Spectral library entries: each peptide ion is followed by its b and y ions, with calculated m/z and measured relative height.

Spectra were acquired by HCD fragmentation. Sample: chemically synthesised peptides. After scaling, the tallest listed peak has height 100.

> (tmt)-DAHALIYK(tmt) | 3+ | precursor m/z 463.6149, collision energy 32
277.150=99% "b3(2+)", 312.669=100% "b4(2+)", 326.715=1% "y3(2+)", 345.197=6% "b1", 369.211=32% "b5(2+)", 376.276=28% "y1"
416.234=15% "b2", 425.753=3% "b6(2+)", 539.339=82% "y2", 553.293=20% "b3", 624.330=19% "b4", 652.423=42% "y3"
737.414=8% "b5", 765.507=16% "y4", 836.544=4% "y5", 850.498=1% "b6"

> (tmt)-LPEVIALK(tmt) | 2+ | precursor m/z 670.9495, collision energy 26
343.254=95% "b1", 376.276=8% "y1", 489.360=5% "y2", 499.826=15% "y7(2+)", 560.397=12% "y3", 569.350=4% "b3"
668.418=3% "b4", 673.481=9% "y4", 772.549=4% "y5", 781.502=4% "b5", 852.539=4% "b6", 965.623=4% "b7"
998.645=100% "y7"

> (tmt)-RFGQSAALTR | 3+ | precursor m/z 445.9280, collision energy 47
175.119=100% "y1", 193.639=18% "b1(2+)", 266.166=2% "y5(2+)", 276.167=26% "y2", 295.684=9% "b3(2+)", 359.714=13% "b4(2+)"
386.271=5% "b1", 403.230=45% "b5(2+)", 438.748=43% "b6(2+)", 460.288=52% "y4", 474.267=14% "b7(2+)", 531.325=21% "y5"
590.361=27% "b3", 618.357=17% "y6", 718.420=3% "b4", 746.416=2% "y7", 803.437=7% "y8", 805.452=7% "b5"
876.489=8% "b6", 947.526=5% "b7", 950.505=3% "y9"

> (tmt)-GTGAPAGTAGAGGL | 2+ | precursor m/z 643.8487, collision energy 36
132.102=16% "y1", 189.123=16% "y2", 246.145=13% "y3", 317.182=5% "y4", 374.203=6% "y5", 445.261=9% "b3"
516.298=100% "b4", 613.351=4% "b5", 684.388=27% "b6", 741.409=43% "b7", 771.400=8% "y10", 842.457=25% "b8"
913.494=15% "b9", 970.516=18% "b10", 1041.553=10% "b11"

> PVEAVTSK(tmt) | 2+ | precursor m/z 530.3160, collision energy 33
197.128=35% "b2", 326.171=38% "b3", 376.276=52% "y1", 397.208=51% "b4", 463.308=34% "y2", 496.277=18% "b5"
564.355=100% "y3", 597.324=8% "b6", 663.424=30% "y4", 734.461=32% "y5", 863.504=54% "y6"